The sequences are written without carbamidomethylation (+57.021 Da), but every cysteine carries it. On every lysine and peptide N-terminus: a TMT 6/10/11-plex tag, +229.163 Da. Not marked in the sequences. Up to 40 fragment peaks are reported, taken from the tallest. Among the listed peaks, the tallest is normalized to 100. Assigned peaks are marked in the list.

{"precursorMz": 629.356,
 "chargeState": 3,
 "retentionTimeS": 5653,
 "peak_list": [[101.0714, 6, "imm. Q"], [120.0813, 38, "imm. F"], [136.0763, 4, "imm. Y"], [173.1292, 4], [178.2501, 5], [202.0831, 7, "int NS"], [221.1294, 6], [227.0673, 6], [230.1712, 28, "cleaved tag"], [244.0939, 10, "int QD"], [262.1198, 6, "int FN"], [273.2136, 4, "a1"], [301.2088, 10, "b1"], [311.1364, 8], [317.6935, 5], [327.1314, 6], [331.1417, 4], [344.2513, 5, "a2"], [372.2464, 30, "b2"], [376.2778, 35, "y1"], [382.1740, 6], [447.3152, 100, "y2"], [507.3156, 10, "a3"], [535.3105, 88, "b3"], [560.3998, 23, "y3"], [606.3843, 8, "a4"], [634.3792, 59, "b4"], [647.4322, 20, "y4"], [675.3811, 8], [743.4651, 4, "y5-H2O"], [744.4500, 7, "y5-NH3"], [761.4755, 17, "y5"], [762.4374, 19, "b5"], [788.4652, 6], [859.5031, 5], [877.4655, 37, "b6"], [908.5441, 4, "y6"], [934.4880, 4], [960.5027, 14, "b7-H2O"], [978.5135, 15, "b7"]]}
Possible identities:
- AAYVQDTFNSIAK (0.99)
Chemical formula: C80[13C]8H138N18[15N]2O25
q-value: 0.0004
Protein: Demethylmenaquinone methyltransferase (menG, Q24W96)
Position in protein: 23-35
Residues whose order the peaks leave open: none

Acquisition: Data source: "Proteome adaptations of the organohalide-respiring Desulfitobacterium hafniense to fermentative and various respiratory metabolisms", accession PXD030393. The material is from Desulfitobacterium hafniense DCB-2. Sample details: strain: DCB-2; material: cells; extract: OFF-Gel peptide fraction; fraction: 06. Proteins were digested with trypsin. Measured on Orbitrap Fusion Lumos (HCD).